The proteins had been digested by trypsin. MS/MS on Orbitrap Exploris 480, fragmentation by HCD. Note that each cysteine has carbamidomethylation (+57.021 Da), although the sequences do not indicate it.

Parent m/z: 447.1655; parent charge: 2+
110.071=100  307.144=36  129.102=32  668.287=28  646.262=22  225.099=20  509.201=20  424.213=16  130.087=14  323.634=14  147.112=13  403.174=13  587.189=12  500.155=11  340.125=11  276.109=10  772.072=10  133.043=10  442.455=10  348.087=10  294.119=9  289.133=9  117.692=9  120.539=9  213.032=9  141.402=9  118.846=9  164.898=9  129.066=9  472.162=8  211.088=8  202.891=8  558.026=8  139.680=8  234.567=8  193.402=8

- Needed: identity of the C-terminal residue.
  It is lysine (K).

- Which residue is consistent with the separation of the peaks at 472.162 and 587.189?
  Gap 115.027: aspartate (D), residue mass 115.027.

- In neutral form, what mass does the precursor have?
  Taking the proton mass 1.00728 off the m/z and then multiplying by 2 gives 892.316 Da.

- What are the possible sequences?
  SCHSDCK 0.99

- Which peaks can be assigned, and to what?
  imm. H (110.071) | y(1)-H2O (129.102) | y(1)-NH3 (130.087) | imm. C(cam) (133.043) | y(1) (147.112) | internal-HS (225.099) | y(2)-H2O (289.133) | y(2) (307.144) | y(5)++ (323.634) | internal-HSD (340.125) | b(4) (472.162) | internal-CHSD (500.155) | y(4) (509.201) | b(5) (587.189) | y(5) (646.262)